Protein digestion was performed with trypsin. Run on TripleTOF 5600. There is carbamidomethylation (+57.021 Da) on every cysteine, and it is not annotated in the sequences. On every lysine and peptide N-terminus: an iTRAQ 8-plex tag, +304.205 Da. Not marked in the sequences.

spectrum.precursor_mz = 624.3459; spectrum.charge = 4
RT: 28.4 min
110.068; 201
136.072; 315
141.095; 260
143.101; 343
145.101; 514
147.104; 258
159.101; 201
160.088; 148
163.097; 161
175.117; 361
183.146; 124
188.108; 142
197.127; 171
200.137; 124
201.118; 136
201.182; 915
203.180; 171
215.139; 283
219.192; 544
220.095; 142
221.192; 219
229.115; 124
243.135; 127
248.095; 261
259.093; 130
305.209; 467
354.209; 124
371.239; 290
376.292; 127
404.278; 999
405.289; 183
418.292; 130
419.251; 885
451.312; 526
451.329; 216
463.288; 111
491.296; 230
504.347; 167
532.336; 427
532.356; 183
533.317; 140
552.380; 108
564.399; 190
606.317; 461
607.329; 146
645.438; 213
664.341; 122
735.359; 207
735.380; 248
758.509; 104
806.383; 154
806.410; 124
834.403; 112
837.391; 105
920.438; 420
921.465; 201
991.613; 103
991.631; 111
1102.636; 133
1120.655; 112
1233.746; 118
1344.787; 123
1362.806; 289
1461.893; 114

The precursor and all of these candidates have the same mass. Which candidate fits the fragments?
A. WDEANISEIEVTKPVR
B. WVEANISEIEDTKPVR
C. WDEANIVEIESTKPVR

Answer: C
Count of matched b and y ions: 7 for A, 3 for B and 11 for C.

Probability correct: 99%
Fragment matches:
  305.209 whole tag
  606.317 b2
  920.438 b5
  175.117 y1
  371.239 y3
  1362.806 y9
  491.296 b1
  735.359 b3
  1102.636 y7-H2O
  354.209 y3-NH3
  806.410 b4
  1344.787 y9-H2O
  1233.746 y8
  1120.655 y7
  463.288 a1
  991.613 y6